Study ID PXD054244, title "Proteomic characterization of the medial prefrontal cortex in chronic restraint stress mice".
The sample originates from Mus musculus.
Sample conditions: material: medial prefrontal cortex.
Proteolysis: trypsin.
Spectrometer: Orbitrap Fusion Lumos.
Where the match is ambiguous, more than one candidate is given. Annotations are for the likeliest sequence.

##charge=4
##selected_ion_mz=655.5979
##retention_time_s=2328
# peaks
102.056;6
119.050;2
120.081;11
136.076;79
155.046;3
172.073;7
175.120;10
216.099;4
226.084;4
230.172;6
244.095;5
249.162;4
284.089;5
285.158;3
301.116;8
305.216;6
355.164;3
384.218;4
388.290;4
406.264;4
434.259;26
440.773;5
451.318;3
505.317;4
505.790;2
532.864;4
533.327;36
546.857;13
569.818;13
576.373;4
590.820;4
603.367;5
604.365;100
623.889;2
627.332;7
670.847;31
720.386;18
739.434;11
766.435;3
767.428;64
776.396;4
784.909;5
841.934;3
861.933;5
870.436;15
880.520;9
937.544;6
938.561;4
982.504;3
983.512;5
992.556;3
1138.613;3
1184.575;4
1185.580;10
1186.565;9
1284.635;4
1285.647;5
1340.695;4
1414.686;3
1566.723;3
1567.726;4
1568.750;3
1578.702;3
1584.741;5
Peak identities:
  175.120 y1 +R
  440.773 y4++ +C[Carbamidomethyl]LK[TMTpro]
  1138.613 y6 +EE
  569.818 y6++
  627.332 y7++ +D
  1340.695 y8 +S
  670.847 y8++
  720.386 y9++ +V
  784.909 y10++ +E
  841.934 y11++ +N
  870.436 y12++ +G
  434.259 b1 +[TMTpro]-E
  533.327 b2 +V
  604.365 b3 +A
  767.428 b4 +Y
  880.520 b5 +L
  937.544 b6 +G
  992.556 y5-NH3
  776.396 y10-NH3++
  861.933 y12-NH3++
  406.264 a1
  576.373 a3
  739.434 a4
  172.073 internal-GN
  216.099 internal-NE-CO
  226.084 internal-NE-H2O
  244.095 internal-NE
  285.158 internal-LGN
  301.116 internal-GNE
  102.056 immonium E
  136.076 immonium Y
  305.216 intact tag
Candidates:
1. [TMTpro]-EVAYLGNEVSDEEC[Carbamidomethyl]LK[TMTpro]R [99%]
Mods: a TMTpro tag on the N-terminus, carbamidomethylation on C14 and a TMTpro tag on K16
Monoisotopic mass: 2618.3507 Da
Precursor mass error: +4.5 ppm
Share of listed intensity explained: 78%
Backbone bonds with an ion: 13 of 16
Protein: N-acylneuraminate cytidylyltransferase (Cmas, Q99KK2)
Residues: 365-381
Protein's organism: Mus musculus
Stretches of unproven order: C14-K16